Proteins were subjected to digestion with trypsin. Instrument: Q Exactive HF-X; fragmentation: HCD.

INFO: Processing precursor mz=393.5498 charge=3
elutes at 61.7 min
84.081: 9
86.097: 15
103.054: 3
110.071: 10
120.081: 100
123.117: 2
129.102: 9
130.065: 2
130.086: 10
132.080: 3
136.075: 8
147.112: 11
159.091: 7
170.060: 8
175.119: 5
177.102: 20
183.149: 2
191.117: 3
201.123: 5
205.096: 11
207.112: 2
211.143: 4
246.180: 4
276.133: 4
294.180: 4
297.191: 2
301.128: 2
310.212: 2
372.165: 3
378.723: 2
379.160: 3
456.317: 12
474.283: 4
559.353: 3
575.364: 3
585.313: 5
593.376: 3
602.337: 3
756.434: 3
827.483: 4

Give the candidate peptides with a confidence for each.
FGFAYHPLVK (99%)

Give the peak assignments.
84.081 -> K-NH3 immonium, 86.097 -> L/I immonium, 110.071 -> H immonium, 120.081 -> F immonium, 129.102 -> y1-H2O, 130.086 -> y1-NH3, 136.075 -> Y immonium, 147.112 -> y1, 177.102 -> a2, 183.149 -> int(PL-CO), 205.096 -> b2, 211.143 -> int(PL), 246.180 -> y2, 276.133 -> int(GFA), 297.191 -> y5^2+, 301.128 -> int(YH), 310.212 -> int(PLV), 372.165 -> int(AYH), 378.723 -> y6^2+, 456.317 -> y4, 593.376 -> y5, 756.434 -> y6, 827.483 -> y7

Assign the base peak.
For m/z 120.081, the assignment is F immonium: the immonium ion of phenylalanine.

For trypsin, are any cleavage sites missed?
None present.

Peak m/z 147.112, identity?
The signal at m/z 147.112 corresponds to y1, namely the last residue (K), charge 1+.

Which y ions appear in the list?
y1, y2, y4, y5, y6 and y7.